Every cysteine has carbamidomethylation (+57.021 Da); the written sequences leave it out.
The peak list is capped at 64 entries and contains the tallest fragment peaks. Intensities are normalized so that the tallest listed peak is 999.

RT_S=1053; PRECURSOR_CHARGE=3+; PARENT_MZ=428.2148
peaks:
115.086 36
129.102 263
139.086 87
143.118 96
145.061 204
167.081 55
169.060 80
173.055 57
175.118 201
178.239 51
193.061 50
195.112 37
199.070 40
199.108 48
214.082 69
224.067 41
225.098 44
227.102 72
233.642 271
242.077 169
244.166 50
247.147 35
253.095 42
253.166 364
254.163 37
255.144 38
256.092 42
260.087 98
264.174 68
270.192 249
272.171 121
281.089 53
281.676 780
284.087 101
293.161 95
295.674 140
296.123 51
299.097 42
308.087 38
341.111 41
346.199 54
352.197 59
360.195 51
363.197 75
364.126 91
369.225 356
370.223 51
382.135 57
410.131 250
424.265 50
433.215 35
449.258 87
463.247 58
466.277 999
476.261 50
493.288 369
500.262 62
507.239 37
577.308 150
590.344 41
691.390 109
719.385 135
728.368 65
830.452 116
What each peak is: 466.277: y(4), 493.288: b(5)-H3PO4, 253.166: b(2)-NH3, 369.225: y(3), 233.642: y(4)++, 270.192: b(2), 175.118: y(1), 577.308: y(5)-H2O, 295.674: b(6)-H3PO4++, 719.385: b(7)-H3PO4, 272.171: y(2), 227.102: PE internal, 352.197: y(3)-NH3, 360.195: b(7)-H3PO4++, 424.265: b(4), 199.108: PE-CO internal, 590.344: b(6)-H3PO4, 255.144: y(2)-NH3, 195.112: PP internal, 247.147: b(5)-H3PO4++
Best candidate: LRPGS[+79.9663]PEPPPR - 99%
Theoretical neutral mass: 1281.6231 Da | Bond coverage: 6 of 10 | From protein: Dendrin (Ddn, Q80TS7) | Position in protein: 73-83 | Organism: Mus musculus | Measured neutral mass: 1281.623 Da | Order not fixed by the main ion series: L1-R2, P3-G4, S5-E7

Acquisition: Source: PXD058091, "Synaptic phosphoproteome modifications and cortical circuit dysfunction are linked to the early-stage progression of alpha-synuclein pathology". organism=Mus musculus. Sample conditions: strain: C57; material: sensorimotor cortex homogenate; treatment: alpha-synuclein preformed fibrils; time: 3 months post-injection; extract: phosphopeptide enrichment (PolyMAC). The peptides result from digestion with trypsin. Instrument = Orbitrap Fusion Lumos; fragmentation = HCD.